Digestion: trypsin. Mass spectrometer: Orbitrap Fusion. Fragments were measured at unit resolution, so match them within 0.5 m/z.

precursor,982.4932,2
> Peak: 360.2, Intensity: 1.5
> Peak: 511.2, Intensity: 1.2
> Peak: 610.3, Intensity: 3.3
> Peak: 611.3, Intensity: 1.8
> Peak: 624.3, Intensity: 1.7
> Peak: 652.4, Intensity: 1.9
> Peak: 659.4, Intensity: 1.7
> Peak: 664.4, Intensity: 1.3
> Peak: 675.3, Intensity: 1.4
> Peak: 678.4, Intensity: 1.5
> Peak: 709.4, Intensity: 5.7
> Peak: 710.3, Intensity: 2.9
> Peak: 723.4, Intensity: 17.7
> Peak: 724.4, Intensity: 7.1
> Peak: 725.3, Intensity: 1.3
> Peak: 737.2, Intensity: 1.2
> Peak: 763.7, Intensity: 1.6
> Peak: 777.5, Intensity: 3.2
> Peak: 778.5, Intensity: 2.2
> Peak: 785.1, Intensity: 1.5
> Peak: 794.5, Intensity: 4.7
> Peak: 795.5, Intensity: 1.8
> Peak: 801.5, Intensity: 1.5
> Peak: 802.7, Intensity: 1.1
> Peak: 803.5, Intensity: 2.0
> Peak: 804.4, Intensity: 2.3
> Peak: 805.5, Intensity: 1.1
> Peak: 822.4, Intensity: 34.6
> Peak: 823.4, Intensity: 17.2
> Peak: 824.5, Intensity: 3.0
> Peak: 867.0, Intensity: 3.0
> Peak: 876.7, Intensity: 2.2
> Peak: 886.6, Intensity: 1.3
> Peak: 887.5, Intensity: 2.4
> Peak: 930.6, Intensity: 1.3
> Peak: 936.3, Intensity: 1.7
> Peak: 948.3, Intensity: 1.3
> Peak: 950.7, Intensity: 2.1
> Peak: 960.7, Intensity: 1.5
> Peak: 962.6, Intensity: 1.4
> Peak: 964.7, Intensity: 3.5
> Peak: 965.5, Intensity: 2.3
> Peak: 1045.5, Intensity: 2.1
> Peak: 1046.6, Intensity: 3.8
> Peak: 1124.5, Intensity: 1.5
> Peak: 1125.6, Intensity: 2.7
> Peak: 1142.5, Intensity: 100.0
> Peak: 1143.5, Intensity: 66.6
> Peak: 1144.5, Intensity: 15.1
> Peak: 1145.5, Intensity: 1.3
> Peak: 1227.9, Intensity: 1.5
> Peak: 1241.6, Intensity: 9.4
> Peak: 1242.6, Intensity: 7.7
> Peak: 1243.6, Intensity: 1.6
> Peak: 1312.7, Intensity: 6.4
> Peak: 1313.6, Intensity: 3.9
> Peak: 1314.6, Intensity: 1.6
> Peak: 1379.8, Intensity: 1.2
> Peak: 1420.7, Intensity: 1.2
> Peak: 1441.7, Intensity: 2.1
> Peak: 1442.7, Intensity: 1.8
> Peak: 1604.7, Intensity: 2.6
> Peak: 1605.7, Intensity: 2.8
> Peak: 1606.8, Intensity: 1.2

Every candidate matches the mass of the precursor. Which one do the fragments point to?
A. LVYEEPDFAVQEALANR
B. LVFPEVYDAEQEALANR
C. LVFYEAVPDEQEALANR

(C)

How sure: 99%
Annotation: 723.4 [b6] | 724.4 [b6 iso1] | 794.5 [a7] | 804.4 [b7-H2O] | 805.5 [b7-H2O iso1] | 822.4 [b7] | 823.4 [b7 iso1] | 876.7 [y15++] | 1045.5 [y9] | 1125.6 [y10-NH3] | 1142.5 [y10] | 1143.5 [y10 iso1] | 1241.6 [y11] | 1242.6 [y11 iso1] | 1312.7 [y12] | 1313.6 [y12 iso1] | 1441.7 [y13] | 1442.7 [y13 iso1]